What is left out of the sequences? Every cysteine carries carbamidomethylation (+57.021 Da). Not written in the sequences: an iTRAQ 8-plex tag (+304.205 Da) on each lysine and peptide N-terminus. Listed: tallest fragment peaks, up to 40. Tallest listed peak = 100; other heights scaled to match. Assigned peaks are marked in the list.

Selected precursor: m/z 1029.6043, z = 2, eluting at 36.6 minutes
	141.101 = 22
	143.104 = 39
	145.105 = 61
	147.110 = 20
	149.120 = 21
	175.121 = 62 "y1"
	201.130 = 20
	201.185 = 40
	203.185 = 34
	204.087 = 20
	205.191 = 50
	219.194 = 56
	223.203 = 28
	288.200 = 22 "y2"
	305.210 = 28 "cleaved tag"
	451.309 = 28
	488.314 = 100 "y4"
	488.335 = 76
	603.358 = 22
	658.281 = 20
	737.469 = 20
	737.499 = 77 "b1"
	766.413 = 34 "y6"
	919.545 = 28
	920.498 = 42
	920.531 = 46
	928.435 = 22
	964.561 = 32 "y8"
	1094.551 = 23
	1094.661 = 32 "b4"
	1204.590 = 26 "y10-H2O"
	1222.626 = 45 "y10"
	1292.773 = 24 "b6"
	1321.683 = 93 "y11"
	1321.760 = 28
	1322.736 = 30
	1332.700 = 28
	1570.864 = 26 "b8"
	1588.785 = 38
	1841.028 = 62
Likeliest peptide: KVEEVVYDLSIR
Match confidence: 99%
Mods: only the fixed ones | Molecular formula: C79[13C]14H156N22[15N]2O27 | Calculated monoisotopic mass: 2057.1982 Da | Share of listed intensity explained: 40% | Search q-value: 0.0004 | Protein: Translin (TSN, A0ABI7WKY0) | Species: Felis catus | Neutral mass: 2057.194 Da | Order not shown by the fragments: Y7-D8, L9-S10

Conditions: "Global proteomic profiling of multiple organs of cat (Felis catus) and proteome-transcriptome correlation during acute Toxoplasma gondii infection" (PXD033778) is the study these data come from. The biological source of the sample is Felis catus. Experimental condition: time: 7 days post-infection. Enzyme used for proteolysis: trypsin. MS instrument: TripleTOF 5600.